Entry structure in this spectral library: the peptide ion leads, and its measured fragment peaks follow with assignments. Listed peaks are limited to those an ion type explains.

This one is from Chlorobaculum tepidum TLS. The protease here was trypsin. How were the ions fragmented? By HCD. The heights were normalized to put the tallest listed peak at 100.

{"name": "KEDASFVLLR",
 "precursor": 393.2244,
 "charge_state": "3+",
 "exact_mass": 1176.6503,
 "mz_array": [185.165, 187.071, 199.180, 207.113, 213.159, 219.148, 227.175, 230.149, 235.107, 240.133, 245.077, 247.145, 258.145, 271.176, 288.203, 345.176, 355.160, 373.171, 384.261, 401.287, 426.197, 444.207, 500.355, 513.230, 531.242, 647.424, 650.313, 660.300, 678.309],
 "intensity_array": [5, 3, 12, 7, 4, 7, 7, 3, 3, 6, 3, 3, 7, 19, 41, 4, 4, 4, 5, 100, 4, 4, 48, 6, 13, 7, 8, 7, 11],
 "ion": ["int(VL-CO)", "int(DA)", "int(LL-CO)", "int(SF-CO)", "int(VL)", "int(FV-CO)", "int(LL)", "a2", "int(SF)", "b2-H2O", "int(ED)", "int(FV)", "b2", "y2-NH3", "y2", "a3", "b3-H2O", "b3", "y3-NH3", "y3", "b4-H2O", "b4", "y4", "b5-H2O", "b5", "y5", "a6", "b6-H2O", "b6"]}
Estimated probability: 99%